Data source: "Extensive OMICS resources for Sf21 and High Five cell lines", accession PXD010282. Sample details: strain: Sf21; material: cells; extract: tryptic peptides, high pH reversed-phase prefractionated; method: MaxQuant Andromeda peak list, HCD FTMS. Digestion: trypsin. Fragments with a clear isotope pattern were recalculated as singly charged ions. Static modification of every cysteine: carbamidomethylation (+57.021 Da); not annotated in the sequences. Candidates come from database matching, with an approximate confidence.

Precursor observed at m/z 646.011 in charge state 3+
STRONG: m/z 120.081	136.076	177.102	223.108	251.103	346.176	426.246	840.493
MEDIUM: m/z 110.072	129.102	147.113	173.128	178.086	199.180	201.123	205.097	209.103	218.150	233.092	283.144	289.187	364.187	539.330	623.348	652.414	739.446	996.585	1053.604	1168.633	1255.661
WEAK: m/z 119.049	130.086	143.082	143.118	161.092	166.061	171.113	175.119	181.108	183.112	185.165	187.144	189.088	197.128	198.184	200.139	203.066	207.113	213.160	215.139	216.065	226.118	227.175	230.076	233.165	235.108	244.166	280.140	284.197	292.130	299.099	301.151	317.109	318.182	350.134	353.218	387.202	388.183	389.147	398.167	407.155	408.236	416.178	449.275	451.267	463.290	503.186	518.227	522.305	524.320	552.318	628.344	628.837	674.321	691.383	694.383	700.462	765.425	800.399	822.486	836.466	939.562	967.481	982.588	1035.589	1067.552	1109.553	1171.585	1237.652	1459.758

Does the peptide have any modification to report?
No, none.

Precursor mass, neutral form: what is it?
That works out to 1935.011 Da: (m/z − 1.00728) × 3.

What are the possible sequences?
YSLLGFSDGGVTSLIHAAK
How sure: 0.99
Other candidates: none

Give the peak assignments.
[(110.07, "H immonium"), (120.08, "F immonium"), (129.10, "y1-H2O"), (130.09, "y1-NH3"), (136.08, "Y immonium"), (143.08, "AA internal"), (143.12, "LG-CO internal"), (147.11, "y1"), (161.09, "TS-CO internal"), (171.11, "LG internal"), (177.10, "GF-CO internal"), (181.11, "HA-CO internal"), (189.09, "TS internal"), (199.18, "LL-CO internal"), (200.14, "y2-H2O"), (201.12, "y2-NH3"), (203.07, "SD internal"), (205.10, "GF internal"), (207.11, "FS-CO internal"), (209.10, "HA internal"), (218.15, "y2"), (223.11, "a2"), (227.18, "LL internal"), (230.08, "DGG internal"), (233.09, "b2-H2O"), (235.11, "FS internal"), (251.10, "b2"), (280.14, "HAA internal"), (284.20, "LLG internal"), (289.19, "y3"), (292.13, "GFS internal"), (317.11, "SDGG internal"), (318.18, "LGF internal"), (346.18, "b3-H2O"), (350.13, "FSD internal"), (364.19, "b3"), (407.16, "GFSD internal"), (408.24, "y4-H2O"), (426.25, "y4"), (451.27, "SLIH internal"), (522.31, "y5-NH3"), (539.33, "y5"), (652.41, "y6"), (739.45, "y7"), (822.49, "y8-H2O"), (840.49, "y8"), (939.56, "y9"), (996.59, "y10"), (1035.59, "y11-H2O"), (1053.60, "y11"), (1168.63, "y12"), (1237.65, "y13-H2O"), (1255.66, "y13"), (1459.76, "y15")]

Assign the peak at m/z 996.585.
m/z 996.585 corresponds to y10, i.e. the last 10 residues (GVTSLIHAAK), charge 1+.

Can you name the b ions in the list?
b2 and b3.

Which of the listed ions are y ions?
y1, y2, y3, y4, y5, y6, y7, y8, y9, y10, y11, y12, y13 and y15.

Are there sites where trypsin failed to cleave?
None were missed.